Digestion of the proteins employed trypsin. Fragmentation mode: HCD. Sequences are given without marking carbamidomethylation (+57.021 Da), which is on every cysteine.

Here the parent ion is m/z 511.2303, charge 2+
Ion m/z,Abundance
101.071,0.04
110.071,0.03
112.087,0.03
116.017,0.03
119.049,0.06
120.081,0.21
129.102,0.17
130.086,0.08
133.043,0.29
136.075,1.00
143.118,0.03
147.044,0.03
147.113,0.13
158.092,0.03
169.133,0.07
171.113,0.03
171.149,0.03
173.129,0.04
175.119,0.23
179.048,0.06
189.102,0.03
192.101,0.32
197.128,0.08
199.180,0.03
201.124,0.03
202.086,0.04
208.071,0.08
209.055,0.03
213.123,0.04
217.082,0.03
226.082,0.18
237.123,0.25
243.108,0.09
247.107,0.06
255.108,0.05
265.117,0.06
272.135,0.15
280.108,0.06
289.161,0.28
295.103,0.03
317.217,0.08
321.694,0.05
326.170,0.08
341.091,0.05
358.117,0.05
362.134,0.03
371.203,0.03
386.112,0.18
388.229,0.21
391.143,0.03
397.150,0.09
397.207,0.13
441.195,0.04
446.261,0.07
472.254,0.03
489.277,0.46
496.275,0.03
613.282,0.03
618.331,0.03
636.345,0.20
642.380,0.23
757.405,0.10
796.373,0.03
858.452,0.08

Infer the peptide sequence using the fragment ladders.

Precursor record: m/z 511.2303 | charge 2+ | neutral mass 1020.446 Da.

Here is the y series, read from the C-terminus and starting from water plus a proton (19.018):
y1 175.119: +156.101 = R
y2 289.161: +114.042 = N
y3 388.229: +99.068 = V
y4 489.277: +101.048 = T
y5 636.345: +147.068 = F
y6 796.373: +160.028 = C(+57.02)
From the final y ion to the full peptide (MH+): 225.08 = a gap that this step does not resolve

For the b series, read from the N-terminus and start from a proton (1.007):
b ion 226.082: +225.075 = a gap that this step does not resolve
b ion 386.112: +160.030 = C(+57.02)

What the steps support is (225.075 Da)CFTVNR; they leave the rest open.

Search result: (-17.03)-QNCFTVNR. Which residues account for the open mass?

Gap 225.075 -> (-17.03)-QN (225.075)
The peptide's calculated mass is 1020.445 Da.

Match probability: 99%
Assignments: 101.071 -> Q immonium; 112.087 -> R-17 immonium; 120.081 -> F immonium; 133.043 -> C(cam) immonium; 158.092 -> y1-17; 175.119 -> y1; 208.071 -> b2-18; 209.055 -> b2-17; 226.082 -> b2; 272.135 -> y2-17; 289.161 -> y2; 358.117 -> a3; 371.203 -> y3-17; 386.112 -> b3; 388.229 -> y3; 472.254 -> y4-17; 489.277 -> y4; 618.331 -> y5-18; 636.345 -> y5; 796.373 -> y6
Probably co-isolated: YTDPVEAVK/2 at m/z 511.26, with 147.113 -> y1; 265.117 -> b2; 317.217 -> y3; 446.261 -> y4; 642.380 -> y6; 757.405 -> y7; 858.452 -> y8